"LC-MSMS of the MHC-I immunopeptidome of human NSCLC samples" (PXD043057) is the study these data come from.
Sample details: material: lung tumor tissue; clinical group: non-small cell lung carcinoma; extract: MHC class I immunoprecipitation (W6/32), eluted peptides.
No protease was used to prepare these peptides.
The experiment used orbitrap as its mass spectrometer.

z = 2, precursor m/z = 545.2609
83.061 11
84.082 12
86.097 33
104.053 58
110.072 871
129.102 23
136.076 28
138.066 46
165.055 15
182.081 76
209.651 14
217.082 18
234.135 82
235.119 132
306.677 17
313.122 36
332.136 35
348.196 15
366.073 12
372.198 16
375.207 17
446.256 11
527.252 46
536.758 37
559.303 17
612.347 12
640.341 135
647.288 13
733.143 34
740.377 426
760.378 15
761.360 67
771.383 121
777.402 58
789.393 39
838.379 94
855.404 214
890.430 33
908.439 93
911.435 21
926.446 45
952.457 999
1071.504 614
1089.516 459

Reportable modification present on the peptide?
The answer is no.

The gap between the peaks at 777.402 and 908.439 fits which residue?
Observed difference: 131.037. Matching residue: methionine (M). Residue mass: 131.040.

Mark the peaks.
- 86.097: immonium L/I
- 104.053: immonium M
- 110.072: immonium H
- 136.076: immonium Y
- 182.081: y1
- 235.119: b2
- 313.122: y2
- 332.136: b3-H2O
- 640.341: internal PDSRAI
- 647.288: b6-NH3
- 740.377: y6
- 760.378: b7-NH3
- 777.402: b7
- 838.379: y7-NH3
- 855.404: y7
- 890.430: b8-H2O
- 908.439: b8
- 952.457: y8
- 1089.516: precursor

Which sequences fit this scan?
HPDSRAIMY 0.99

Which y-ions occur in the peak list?
y1, y2, y6, y7 and y8.